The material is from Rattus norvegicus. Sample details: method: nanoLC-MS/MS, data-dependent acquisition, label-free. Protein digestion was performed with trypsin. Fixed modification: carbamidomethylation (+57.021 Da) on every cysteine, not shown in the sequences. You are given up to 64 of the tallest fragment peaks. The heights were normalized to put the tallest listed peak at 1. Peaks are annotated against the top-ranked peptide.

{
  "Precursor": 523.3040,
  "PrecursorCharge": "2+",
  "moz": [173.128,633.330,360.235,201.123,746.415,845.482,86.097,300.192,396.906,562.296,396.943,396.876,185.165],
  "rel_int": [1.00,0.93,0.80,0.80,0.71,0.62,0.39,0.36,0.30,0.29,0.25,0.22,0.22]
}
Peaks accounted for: y6 (633.330); y7 +L (746.415); y8 +V (845.482); b2 +LS (201.123); b3 +V (300.192); a2 (173.128); imm L/I (86.097)
Proposed sequence: LSVLSSAVNR (0.85)
Modifications: none | Mass error: +0.7 ppm | Share of listed intensity explained: 70% | Bond coverage: 3 of 9 | Protein: Mitochondrial inner membrane protease ATP23 (Atp23, M0R4I7) | Neutral mass: 1044.593 Da